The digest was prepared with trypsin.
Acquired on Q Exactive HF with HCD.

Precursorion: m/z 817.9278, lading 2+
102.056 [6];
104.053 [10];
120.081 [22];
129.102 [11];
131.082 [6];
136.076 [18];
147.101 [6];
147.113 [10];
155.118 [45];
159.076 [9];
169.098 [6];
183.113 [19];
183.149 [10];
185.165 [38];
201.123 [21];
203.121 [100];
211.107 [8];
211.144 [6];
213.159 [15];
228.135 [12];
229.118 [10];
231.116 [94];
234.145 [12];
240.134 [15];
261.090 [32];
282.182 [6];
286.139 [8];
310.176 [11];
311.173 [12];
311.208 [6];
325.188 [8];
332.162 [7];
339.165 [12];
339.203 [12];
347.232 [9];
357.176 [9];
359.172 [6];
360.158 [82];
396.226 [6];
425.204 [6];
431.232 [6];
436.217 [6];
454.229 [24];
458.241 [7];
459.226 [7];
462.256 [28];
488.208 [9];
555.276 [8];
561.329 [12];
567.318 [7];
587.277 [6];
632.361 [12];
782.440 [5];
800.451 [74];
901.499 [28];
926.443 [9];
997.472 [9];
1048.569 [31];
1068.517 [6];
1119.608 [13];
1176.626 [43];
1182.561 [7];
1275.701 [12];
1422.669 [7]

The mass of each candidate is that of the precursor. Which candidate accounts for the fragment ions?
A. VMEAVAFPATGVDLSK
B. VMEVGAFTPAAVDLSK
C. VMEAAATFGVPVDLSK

Candidate B: VMEVGAFTPAAVDLSK. Matched b and y ions: 8 for A, 15 for B and 9 for C.

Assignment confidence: confident, 99%
Interpreted peaks: y1 (147.113), y2 (234.145), y3 (347.232), y4 (462.256), y5 (561.329), y6 (632.361), y8 (800.451), y9 (901.499), y10 (1048.569), y11 (1119.608), y12 (1176.626), y13 (1275.701), b2 (231.116), b3 (360.158), b4 (459.226), y1-H2O (129.102), y8-H2O (782.440), a2 (203.121), a3 (332.162), a4 (431.232), internal-PA (169.098), internal-LS-H2O (183.113), internal-LS (201.123), internal-EV-H2O (211.107), internal-VGA (228.135), internal-EV (229.118), internal-PAA (240.134), internal-ME (261.090), internal-EVG (286.139), internal-PAAV (339.203), internal-EVGA (357.176), internal-PAAVD (454.229), internal-PAAVDL (567.318), E immonium (102.056), M immonium (104.053), F immonium (120.081)